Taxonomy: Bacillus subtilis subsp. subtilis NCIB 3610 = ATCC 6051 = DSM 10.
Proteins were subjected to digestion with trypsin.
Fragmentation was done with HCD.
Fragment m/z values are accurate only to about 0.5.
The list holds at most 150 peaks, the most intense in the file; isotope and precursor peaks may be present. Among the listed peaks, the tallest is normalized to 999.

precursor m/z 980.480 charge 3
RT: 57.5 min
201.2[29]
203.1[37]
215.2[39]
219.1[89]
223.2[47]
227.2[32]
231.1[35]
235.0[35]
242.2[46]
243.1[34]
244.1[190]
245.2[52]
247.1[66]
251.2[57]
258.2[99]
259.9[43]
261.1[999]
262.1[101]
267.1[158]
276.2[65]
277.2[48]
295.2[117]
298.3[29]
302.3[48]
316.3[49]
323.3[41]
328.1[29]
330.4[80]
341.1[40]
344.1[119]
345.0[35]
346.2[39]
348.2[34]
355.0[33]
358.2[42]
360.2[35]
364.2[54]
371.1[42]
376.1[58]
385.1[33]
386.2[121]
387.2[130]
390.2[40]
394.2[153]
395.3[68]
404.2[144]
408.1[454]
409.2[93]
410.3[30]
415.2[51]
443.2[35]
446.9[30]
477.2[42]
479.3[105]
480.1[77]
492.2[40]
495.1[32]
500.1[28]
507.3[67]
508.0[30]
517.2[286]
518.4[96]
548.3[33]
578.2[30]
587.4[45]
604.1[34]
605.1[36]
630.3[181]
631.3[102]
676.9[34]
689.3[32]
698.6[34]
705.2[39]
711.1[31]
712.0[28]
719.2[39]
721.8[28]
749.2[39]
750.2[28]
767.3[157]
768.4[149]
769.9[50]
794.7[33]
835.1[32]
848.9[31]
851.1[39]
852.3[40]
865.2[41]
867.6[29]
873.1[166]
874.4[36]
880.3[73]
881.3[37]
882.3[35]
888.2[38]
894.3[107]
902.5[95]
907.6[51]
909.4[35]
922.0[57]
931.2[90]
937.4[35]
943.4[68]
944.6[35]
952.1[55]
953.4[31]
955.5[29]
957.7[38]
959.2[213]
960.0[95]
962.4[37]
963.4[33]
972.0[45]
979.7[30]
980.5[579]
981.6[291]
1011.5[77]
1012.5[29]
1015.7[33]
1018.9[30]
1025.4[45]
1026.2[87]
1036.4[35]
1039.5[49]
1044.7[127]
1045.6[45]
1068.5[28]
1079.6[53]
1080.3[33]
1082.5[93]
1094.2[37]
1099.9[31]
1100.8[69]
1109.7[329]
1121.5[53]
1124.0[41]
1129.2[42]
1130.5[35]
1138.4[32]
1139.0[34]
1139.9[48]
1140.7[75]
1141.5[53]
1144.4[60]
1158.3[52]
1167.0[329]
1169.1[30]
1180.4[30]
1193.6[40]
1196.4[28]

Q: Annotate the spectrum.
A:
276.2,y2
404.2,y3
517.2,y4
630.3,y5
767.3,y6
1011.5,y8
873.1,y14(2+)
1044.7,y17(2+)
1167.0,y19(2+)
261.1,b2
408.1,b3
507.3,b4
852.3,b7
1080.3,b9
386.2,y3-H2O
387.2,y3-NH3
409.2,b3+i
518.4,y4+i
1012.5,y8+i

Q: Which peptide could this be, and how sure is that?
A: IM[Oxidation]FVTDEEVDRLYGDEMLHLLQEK (firm, 99%)

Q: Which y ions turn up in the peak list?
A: y2, y3, y4, y5, y6, y8, y14, y17 and y19.

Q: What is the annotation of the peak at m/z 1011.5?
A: At m/z 1011.5 the ion is y8, which denotes the last 8 residues (MLHLLQEK), charge 1+.